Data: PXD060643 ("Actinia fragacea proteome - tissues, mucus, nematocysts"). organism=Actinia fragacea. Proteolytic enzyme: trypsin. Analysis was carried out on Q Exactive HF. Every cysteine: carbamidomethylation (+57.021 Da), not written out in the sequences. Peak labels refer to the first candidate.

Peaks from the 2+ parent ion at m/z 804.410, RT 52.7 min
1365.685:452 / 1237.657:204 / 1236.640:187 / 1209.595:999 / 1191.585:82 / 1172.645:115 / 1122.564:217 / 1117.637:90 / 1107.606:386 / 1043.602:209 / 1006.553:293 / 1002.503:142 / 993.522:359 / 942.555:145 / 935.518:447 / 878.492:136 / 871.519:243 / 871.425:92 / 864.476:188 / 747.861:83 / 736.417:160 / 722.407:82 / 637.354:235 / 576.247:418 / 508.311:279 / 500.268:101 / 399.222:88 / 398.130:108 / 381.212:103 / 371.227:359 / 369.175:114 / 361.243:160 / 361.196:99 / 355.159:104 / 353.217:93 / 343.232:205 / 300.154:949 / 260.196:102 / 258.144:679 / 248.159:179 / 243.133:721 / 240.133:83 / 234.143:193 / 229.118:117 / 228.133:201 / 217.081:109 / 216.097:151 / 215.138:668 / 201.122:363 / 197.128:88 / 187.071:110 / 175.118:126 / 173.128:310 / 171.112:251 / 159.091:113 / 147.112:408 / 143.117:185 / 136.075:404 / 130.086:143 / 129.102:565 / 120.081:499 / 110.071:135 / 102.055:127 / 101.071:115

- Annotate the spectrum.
  1209.595 y10, 300.154 b3, 243.133 b2, 215.138 a2, 129.102 y1-18, 120.081 Imm-F, 1365.685 y12, 147.112 y1, 201.122 internal VE-28, 993.522 y8, 371.227 a4, 508.311 y4, 637.354 y5, 1122.564 y9, 343.232 y3-18, 228.133 internal QV, 864.476 y7, 248.159 y2, 361.243 y3, 736.417 y6, 130.086 y1-17, 102.055 Imm-E, 229.118 internal VE, 101.071 Imm-Q, 187.071 internal EG, 217.081 internal SE, 381.212 b4-18, 399.222 b4, 747.861 y13^2, 1191.585 y10-18

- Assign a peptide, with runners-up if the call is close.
  IEGVSEEQVEFLTK (confidence 99%)

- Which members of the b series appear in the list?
  b2, b3 and b4.

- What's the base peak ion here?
  m/z 1209.595: y10, the last 10 residues (SEEQVEFLTK), charge 1+.